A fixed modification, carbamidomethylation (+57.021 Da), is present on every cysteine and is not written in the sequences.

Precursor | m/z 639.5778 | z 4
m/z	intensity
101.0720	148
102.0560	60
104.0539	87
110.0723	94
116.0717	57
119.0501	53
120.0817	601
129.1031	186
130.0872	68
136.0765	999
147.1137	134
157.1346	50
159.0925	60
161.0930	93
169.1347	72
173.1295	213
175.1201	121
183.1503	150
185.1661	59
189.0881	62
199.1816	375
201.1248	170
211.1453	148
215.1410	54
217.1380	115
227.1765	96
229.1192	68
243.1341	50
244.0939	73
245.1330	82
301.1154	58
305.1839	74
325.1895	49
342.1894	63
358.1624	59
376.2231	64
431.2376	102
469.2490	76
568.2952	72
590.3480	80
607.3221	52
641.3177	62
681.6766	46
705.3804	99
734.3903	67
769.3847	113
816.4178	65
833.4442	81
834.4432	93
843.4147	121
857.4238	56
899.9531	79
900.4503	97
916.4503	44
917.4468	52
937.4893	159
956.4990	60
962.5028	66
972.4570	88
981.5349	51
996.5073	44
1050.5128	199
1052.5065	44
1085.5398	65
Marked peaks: y1 +R at 175.12, y5 at 431.24, y6 +H at 568.30, y9 +TTS at 857.42, y10 +D at 972.46, y11 +L at 1085.54, y12^2 +K at 607.32, y16^2 at 843.41, y17^2 +I at 899.95, y18^2 +L at 956.50, y19^3 +M at 681.68, b2 +TS at 189.09, a2 at 161.09, E immonium at 102.06, M immonium at 104.05, H immonium at 110.07, y17^2 M+1 at 900.45
Shortlist:
1. TSNPLMLIDEIDKLDTTSHGGAAR - very strong
Formula: C107H179N31O39S | Calculated monoisotopic mass: 2554.2697 Da | Error: +4.8 ppm | Explained intensity: 19% | Backbone bonds with an ion: 12 of 23 | Source protein: Lon protease homolog, mitochondrial (PIM1, Q5A6N1) | Measured neutral mass: 2554.282 Da | Order not shown by the fragments: T1-S2, N3-L5, D9-D12, T16-S18, G20-A23
Looks chimeric with: IPDSVEQFYQDTLASAK/3 at m/z 637.99, with y1 at 147.11, b2 at 211.15, y3 at 305.18, y4 at 376.22, b6 at 641.32, y7 at 705.38, y8 at 833.44, b8 at 916.45, y9 at 996.51

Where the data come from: Sample: Candida albicans. Conditions of this sample: material: isolated mitochondria; extract: FASP trypsin digest. The enzyme used for digestion was trypsin. Recorded with HCD fragmentation (instrument: LTQ Orbitrap Elite).